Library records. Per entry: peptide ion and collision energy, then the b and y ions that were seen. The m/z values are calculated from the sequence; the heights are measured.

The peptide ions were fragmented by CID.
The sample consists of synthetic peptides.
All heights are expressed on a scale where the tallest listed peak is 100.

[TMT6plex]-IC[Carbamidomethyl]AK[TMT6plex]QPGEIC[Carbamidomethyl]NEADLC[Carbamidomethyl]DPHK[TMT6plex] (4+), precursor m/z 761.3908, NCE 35
257.171 10 y2++
305.697 37 y3++
343.254 2 b1+
363.211 2 y4++
376.276 26 y1+
443.226 3 y5++
466.294 7 b4++
499.768 15 y6++
503.285 1 b2+
513.335 15 y2+
530.323 40 b5++
557.282 4 y7++
574.322 2 b3+
578.849 1 b6++
592.800 4 y8++
607.360 5 b7++
610.387 53 y3+
629.624 1 y14+++
657.321 3 y9++
661.975 3 y15+++
671.881 29 b8++
704.661 1 y16+++
714.343 5 y10++
725.414 8 y4+
728.423 31 b9++
794.358 5 y11++
808.439 12 b10++
850.900 5 y12++
865.460 13 b11++
885.445 10 y5+
889.763 4 b19+++
900.770 3 y19+++
929.981 23 b12++
931.580 8 b4+
965.500 15 b13++
992.459 10 y15++
998.529 4 y6+
1023.013 100 b14++
1059.639 8 b5+
1079.555 17 b15++
1113.556 5 y7+
1159.571 5 b16++
1184.593 2 y8+
1217.084 81 b17++
1342.755 1 b8+

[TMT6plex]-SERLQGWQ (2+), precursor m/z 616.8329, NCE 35
317.202 9 b1+
333.156 9 y2+
358.219 2 b4++
390.177 5 y3+
422.248 24 b5++
446.245 30 b2+
450.759 32 b6++
518.236 6 y4+
543.798 100 b7++
602.346 29 b3+
631.320 2 y5+
715.430 11 b4+
787.421 32 y6+
843.489 16 b5+
900.510 12 b6+
916.464 11 y7+
1086.589 23 b7+

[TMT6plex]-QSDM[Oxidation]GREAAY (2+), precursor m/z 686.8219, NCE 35
358.229 6 b1+
445.261 3 b2+
460.727 4 b6++
525.248 6 b7++
560.288 100 b3+
596.285 25 b9++
609.299 2 y5+
666.321 3 y6+
707.323 4 b4+
764.345 1 b5+
813.356 51 y7+
928.383 1 y8+
1015.415 6 y9+

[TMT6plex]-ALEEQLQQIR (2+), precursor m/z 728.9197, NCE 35
288.203 6 y2+
301.207 41 b1+
414.291 34 b2+
416.262 10 y3+
543.334 71 b3+
544.320 27 y4+
657.404 20 y5+
672.377 58 b4+
785.463 61 y6+
800.435 93 b5+
913.519 62 b6+
914.505 100 y7+
1041.578 49 b7+
1043.548 64 y8+
1156.632 70 y9+
1169.636 42 b8+
1282.720 32 b9+

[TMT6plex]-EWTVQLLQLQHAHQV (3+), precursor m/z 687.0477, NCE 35
246.145 3 y2+
359.213 3 b1+
383.204 10 y3+
416.725 3 y7++
454.241 7 y4+
480.754 4 y8++
537.296 5 y9++
545.292 4 b2+
591.300 16 y5+
593.838 4 y10++
646.340 18 b3+
657.867 5 y11++
719.358 7 y6+
745.408 27 b4+
803.451 25 b11++
832.442 22 y7+
838.970 47 b12++
850.965 3 y14++
873.467 45 b5+
907.499 100 b13++
960.501 14 y8+
971.528 1 b14++
986.551 29 b6+
1073.585 8 y9+
1099.635 11 b7+
1186.669 3 y10+
1227.693 4 b8+
1340.778 3 b9+
1468.836 3 b10+